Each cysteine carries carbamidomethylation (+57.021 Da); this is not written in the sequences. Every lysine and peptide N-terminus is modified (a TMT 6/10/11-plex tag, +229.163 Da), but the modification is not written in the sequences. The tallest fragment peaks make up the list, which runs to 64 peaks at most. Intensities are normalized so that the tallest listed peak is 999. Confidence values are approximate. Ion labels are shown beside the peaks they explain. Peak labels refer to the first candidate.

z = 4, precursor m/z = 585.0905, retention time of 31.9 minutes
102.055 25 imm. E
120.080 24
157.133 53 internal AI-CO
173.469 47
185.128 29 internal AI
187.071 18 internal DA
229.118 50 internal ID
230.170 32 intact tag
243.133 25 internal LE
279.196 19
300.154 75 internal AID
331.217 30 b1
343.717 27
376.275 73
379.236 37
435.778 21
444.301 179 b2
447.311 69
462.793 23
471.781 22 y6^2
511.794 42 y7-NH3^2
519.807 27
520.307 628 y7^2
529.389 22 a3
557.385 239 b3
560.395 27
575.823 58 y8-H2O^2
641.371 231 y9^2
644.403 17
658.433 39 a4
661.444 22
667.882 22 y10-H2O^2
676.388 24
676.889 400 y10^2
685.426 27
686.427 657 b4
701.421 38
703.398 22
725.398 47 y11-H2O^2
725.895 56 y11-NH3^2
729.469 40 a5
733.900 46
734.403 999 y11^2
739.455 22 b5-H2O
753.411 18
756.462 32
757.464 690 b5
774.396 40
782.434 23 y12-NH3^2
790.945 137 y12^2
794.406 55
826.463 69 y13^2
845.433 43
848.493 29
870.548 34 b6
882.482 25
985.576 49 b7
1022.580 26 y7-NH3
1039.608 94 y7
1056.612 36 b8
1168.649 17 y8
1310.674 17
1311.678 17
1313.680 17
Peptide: TLLEAIDAIEPPKRPTD - high, 99%
Elemental formula: C99[13C]8H179N23[15N]2O32 | Monoisotopic mass: 2336.3357 Da | Explained intensity: 86% | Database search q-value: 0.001 | Protein's organism: Chaetomium thermophilum | Measured neutral mass: 2336.333 Da

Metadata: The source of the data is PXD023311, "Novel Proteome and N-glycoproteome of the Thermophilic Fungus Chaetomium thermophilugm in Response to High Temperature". This one is from Thermochaetoides thermophila. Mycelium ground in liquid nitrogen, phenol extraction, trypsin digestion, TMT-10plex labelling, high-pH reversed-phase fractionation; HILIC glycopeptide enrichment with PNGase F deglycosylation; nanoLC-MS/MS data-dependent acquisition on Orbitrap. Experimental condition: strain: CGMCC 3.17990; material: mycelium; medium: CCM medium; time: 3 days growth; temperature: 30, 50 and 55 °C mixed in one TMT set; fraction: 3. Digestion protease: trypsin. Instrument = Q Exactive Plus; fragmentation = HCD.